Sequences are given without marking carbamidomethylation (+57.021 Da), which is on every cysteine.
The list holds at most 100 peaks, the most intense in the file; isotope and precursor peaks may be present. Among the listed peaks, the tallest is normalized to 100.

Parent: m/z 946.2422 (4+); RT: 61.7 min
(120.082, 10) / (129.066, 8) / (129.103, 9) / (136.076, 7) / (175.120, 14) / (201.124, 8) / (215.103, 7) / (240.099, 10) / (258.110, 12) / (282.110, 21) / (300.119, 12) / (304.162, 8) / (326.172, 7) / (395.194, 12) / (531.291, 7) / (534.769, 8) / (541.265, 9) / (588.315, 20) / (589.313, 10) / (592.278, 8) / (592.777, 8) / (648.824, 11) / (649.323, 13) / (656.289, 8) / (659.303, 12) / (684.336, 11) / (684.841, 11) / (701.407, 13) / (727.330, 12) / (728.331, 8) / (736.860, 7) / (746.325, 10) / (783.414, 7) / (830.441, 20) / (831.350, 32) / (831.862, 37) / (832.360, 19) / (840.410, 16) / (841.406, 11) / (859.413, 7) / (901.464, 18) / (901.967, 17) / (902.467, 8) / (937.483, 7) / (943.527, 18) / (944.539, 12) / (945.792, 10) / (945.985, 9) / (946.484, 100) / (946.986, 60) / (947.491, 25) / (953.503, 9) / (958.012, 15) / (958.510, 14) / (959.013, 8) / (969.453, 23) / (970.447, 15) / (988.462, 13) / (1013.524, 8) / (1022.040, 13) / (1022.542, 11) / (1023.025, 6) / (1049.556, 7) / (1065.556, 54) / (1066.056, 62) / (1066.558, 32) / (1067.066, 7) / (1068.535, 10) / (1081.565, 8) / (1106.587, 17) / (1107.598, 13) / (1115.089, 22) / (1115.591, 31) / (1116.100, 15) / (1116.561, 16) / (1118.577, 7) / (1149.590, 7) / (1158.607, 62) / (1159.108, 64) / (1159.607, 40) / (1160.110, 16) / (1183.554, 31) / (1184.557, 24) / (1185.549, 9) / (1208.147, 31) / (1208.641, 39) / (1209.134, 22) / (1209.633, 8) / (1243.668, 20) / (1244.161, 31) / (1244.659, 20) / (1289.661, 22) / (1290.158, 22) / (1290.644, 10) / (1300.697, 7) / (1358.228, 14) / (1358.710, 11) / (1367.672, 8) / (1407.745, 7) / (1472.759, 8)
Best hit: PDSLQDALEVDLAVSVSQISIEEKVKELSPEEER
Certainty: 50%
Other possibilities: DPSLQDALEVDLAVSVSQISIEEKVKELSPEEER, 25%
The peaks leave doubt about the order of one residue pair.
Precursor neutral mass: 3780.940 Da
Fragment ions for the first candidate: y1 = 175.12 | internal SL = 201.12 | internal VD = 215.10 | b3-H2O = 282.11 | b3 = 300.12 | y2 = 304.16 | b4-H2O = 395.19 | b5 = 541.27 | b6 = 656.29 | y5 = 659.30 | b7 = 727.33 | b7 isotope = 728.33 | y6 = 746.33 | b8 = 840.41 | b8 isotope = 841.41 | y7 = 859.41 | y15++ = 901.46 | y15++ isotope = 901.97 | y15++ 2nd isotope = 902.47 | y16++ = 958.01 | y16++ isotope = 958.51 | y16++ 2nd isotope = 959.01 | b9 = 969.45 | y8 = 988.46 | y17-NH3++ = 1013.52 | y17++ = 1022.04 | y17++ isotope = 1022.54 | y18++ = 1065.56 | y18++ isotope = 1066.06 | y18++ 2nd isotope = 1066.56 | y18++ 3rd isotope = 1067.07 | b10 = 1068.54 | y19-NH3++ = 1106.59 | y19++ = 1115.09 | y19++ isotope = 1115.59 | y19++ 2nd isotope = 1116.10 | y9 = 1116.56 | y20-H2O++ = 1149.59 | y20++ = 1158.61 | y20++ isotope = 1159.11 | y20++ 2nd isotope = 1159.61 | y20++ 3rd isotope = 1160.11 | b11 = 1183.55 | b11 isotope = 1184.56 | y21++ = 1208.15 | y21++ isotope = 1208.64 | y21++ 2nd isotope = 1209.13 | y21++ 3rd isotope = 1209.63 | y22++ = 1243.67 | y22++ isotope = 1244.16 | y22++ 2nd isotope = 1244.66 | b13 = 1367.67 | y12 = 1472.76

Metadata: The sample under study is from Homo sapiens. Digestion: trypsin. Method used for fragmentation: HCD.